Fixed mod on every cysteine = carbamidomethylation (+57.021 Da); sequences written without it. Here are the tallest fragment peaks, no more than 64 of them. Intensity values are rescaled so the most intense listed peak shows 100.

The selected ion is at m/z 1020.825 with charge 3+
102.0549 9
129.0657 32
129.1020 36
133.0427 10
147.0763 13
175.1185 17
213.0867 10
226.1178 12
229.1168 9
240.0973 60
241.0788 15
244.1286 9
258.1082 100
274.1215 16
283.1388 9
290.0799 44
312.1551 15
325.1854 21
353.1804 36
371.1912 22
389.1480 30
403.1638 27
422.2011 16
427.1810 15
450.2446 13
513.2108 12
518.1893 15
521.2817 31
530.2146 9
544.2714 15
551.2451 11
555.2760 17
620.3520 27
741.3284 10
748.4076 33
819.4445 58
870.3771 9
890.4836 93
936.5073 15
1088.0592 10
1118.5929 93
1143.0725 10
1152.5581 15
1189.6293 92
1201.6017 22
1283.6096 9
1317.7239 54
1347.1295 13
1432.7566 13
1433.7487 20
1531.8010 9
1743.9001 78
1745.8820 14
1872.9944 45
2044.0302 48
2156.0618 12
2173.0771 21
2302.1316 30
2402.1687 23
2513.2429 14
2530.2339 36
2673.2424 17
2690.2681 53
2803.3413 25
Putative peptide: EQICEVEEGDKPDVDKAVEAAQVAFQR [99%]
Modifications: only the fixed ones
Calculated mass: 3059.4506 Da
Share of listed intensity explained: 79%
Bond coverage: 19 of 26
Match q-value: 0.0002
Observed mass: 3059.453 Da
Order not shown by the fragments: E1-Q2, E5-V6, G9-D10, P12-V14, V18-E19, F25-Q26
Peaks accounted for: 102.0549 is a1; 133.0427 is imm. C(cam); 175.1185 is y1; 213.0867 is int. PD; 229.1168 is int. EV; 240.0973 is b2-H2O; 241.0788 is b2-NH3; 244.1286 is int. DK; 258.1082 is b2; 274.1215 is int. IC; 290.0799 is int. CE; 312.1551 is int. PDV; 353.1804 is b3-H2O; 371.1912 is b3; 389.1480 is int. CEV; 403.1638 is int. ICE; 427.1810 is int. PDVD; 450.2446 is y3; 513.2108 is b4-H2O; 518.1893 is int. CEVE; 521.2817 is y4; 555.2760 is int. PDVDK; 620.3520 is y5; 741.3284 is b6-H2O; 748.4076 is y6; 819.4445 is y7; 890.4836 is y8; 936.5073 is y17(2+); 1118.5929 is y10; 1189.6293 is y11; 1317.7239 is y12; 1432.7566 is y13; 1433.7487 is y13 isotope; 1743.9001 is y16; 2044.0302 is y19; 2156.0618 is y20-NH3; 2173.0771 is y20; 2302.1316 is y21; 2530.2339 is y23; 2673.2424 is y24-NH3; 2690.2681 is y24; 2803.3413 is y25

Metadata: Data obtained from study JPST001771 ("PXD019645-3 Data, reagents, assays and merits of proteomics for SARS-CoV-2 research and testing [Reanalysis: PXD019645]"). Conditions of this sample: material: cells. For digestion, trypsin was used. Data were collected on Orbitrap Fusion Lumos.